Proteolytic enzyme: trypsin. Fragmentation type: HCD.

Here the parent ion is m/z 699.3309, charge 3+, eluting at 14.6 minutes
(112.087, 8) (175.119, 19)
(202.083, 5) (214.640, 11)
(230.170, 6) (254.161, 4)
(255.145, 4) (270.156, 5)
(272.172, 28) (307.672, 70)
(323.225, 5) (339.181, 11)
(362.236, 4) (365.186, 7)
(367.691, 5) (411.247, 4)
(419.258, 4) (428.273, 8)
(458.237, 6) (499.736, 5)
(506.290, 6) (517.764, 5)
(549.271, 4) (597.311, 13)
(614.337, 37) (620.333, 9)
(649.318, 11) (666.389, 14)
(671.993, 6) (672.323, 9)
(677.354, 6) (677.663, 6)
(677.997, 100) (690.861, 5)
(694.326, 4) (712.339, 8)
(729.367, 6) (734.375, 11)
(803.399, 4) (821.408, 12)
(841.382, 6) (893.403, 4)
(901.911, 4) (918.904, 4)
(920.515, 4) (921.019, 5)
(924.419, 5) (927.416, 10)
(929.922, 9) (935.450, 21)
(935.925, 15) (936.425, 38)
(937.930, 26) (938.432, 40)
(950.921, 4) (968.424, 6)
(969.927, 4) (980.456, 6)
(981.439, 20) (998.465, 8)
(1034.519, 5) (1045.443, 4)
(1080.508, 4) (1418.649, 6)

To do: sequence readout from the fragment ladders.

The neutral mass calculated from the precursor m/z 699.3309 and charge 3+ is 2094.971 Da.

y-ion series, C-terminus onward, starting at 19.018 (water plus a proton):
y1 175.119: +156.101 = R
y2 272.172: +97.053 = P
y3 428.273: +156.101 = R
y ion 614.337: +186.064 = a gap that may be W, or A + D, or E + G (this step gives no order)
y ion 729.367: +115.030 = D
MH+ minus the last y ion: 1366.61 = a gap, not read here

With a proton (1.007) as the starting point, the b ladder from the N-terminus reads:
b1 362.236: +361.229 = G with the terminal +304.21
b2 419.258: +57.022 = G
b3 506.290: +87.032 = S
b4 620.333: +114.043 = N
b5 677.354: +57.021 = G
b6 734.375: +57.021 = G
b7 821.408: +87.033 = S
b8 935.450: +114.042 = N
b9 1034.519: +99.069 = V

Joining the ladders at b 1034.519 and y 729.367: 333.10 = a gap that may be M(+15.99) + W (this step gives no order)

From these steps alone: [TMTpro]-GGSNGGSNV[333.10 Da]D[186.064 Da]RPR.

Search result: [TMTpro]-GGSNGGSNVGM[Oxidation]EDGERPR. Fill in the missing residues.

GM[Oxidation]E accounts for the 333.10 gap (calc. 333.099).
GE accounts for the 186.064 gap (calc. 186.064).
Its calculated mass is 2094.967 Da, and the precursor gives 2094.971.

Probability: 0.99
Peaks accounted for: 112.087 is imm R-NH3 | 175.119 is y1 | 202.083 is SN internal | 214.640 is y3++ | 254.161 is y2-H2O | 255.145 is y2-NH3 | 270.156 is y4-H2O++ | 272.172 is y2 | 307.672 is y5++ | 362.236 is b1 | 365.186 is y6++ | 411.247 is y3-NH3 | 419.258 is b2 | 428.273 is y3 | 506.290 is b3 | 597.311 is y5-NH3 | 614.337 is y5 | 620.333 is b4 | 677.354 is b5 | 677.997 is prec-CH4SO+++ | 712.339 is y6-NH3 | 729.367 is y6 | 734.375 is b6 | 803.399 is b7-H2O | 821.408 is b7 | 841.382 is y7-NH3 | 935.450 is b8 | 998.465 is y9-CH4SO | 1034.519 is b9 | 1045.443 is y9-NH3 | 1418.649 is b13-CH4SO